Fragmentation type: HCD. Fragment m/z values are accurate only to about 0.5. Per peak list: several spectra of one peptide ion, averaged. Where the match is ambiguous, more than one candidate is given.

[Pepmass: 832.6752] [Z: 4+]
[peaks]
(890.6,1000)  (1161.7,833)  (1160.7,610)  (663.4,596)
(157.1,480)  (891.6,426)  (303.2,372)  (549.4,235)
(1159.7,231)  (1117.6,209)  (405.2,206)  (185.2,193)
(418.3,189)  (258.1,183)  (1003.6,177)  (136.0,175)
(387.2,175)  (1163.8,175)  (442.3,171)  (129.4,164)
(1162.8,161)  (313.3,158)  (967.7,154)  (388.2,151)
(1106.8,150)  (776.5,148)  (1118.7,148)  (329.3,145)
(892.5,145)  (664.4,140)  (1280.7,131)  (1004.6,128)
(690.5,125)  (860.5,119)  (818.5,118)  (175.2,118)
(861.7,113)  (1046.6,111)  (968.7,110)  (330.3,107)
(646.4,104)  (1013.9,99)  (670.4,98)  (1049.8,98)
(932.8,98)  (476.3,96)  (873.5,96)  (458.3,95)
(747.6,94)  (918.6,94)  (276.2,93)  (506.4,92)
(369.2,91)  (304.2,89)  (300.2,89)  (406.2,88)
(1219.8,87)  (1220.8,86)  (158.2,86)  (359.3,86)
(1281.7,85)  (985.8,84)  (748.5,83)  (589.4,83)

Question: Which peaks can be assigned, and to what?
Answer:
890.6 y9
663.4 y6
157.1 a2 or y1-18
891.6 y9 isotope
303.2 y3
549.4 y5
1117.6 y11 or b10
185.2 b2
418.3 y4
1003.6 y10
1163.8 y22^2+
442.3 b4
313.3 b3
776.5 y7
664.4 y6 isotope
1280.7 y12
1004.6 y10 isotope
818.5 b7
175.2 y1
1049.8 y20^2+
932.8 b17^2+
1219.8 b22^2+
1281.7 y12 isotope
985.8 y19^2+
589.4 b5

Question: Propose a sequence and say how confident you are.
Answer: AIQEFQTAIDLKPGHVDALYNLGGLNMDAGR
Probability: 0.99

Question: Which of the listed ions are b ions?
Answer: b2, b3, b4, b5, b7, b17 and b22.

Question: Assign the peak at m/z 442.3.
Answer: At m/z 442.3 the ion is b4, which denotes the first 4 residues (AIQE), charge 1+.

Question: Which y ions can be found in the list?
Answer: y1, y3, y4, y5, y6, y7, y9, y10, y12, y19, y20 and y22.

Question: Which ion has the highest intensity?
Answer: Ion: y9. m/z: 890.6. Corresponds to the last 9 residues (GGLNMDAGR), charge 1+.